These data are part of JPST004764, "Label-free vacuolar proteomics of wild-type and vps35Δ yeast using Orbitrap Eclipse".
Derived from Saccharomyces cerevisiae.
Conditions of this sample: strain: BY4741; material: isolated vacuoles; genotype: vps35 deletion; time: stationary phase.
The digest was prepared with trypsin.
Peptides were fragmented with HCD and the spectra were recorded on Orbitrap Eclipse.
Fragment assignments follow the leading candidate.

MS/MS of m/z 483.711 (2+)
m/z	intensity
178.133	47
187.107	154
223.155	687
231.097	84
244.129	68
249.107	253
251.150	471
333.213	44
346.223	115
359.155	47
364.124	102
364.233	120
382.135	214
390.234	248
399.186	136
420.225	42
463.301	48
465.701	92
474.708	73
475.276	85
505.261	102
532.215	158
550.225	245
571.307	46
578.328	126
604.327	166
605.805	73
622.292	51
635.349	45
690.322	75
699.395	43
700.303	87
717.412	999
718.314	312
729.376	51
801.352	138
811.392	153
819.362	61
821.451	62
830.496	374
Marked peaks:
* 718.314 = b7
* 249.107 = y2
* 550.225 = b5
* 382.135 = b3
* 532.215 = b5-H2O
* 801.352 = b8-H2O
* 399.186 = y4-H2O
* 364.124 = b3-H2O
* 700.303 = b7-H2O
* 231.097 = y2-H2O
* 690.322 = a7
* 474.708 = precursor-H2O 2+
* 819.362 = b8
Proposed sequence: EDHPAPATE, probability 0.99
Monoisotopic mass: 965.4090 Da
Share of listed intensity explained: 30%
Backbone bonds with an ion: 4 of 8
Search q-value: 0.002
From protein: Low affinity vacuolar monovalent cation/H(+) antiporter (VNX1, P42839)
Location: 344-352
Protein's organism: Saccharomyces cerevisiae
Peptide ends: one end was not made by the enzyme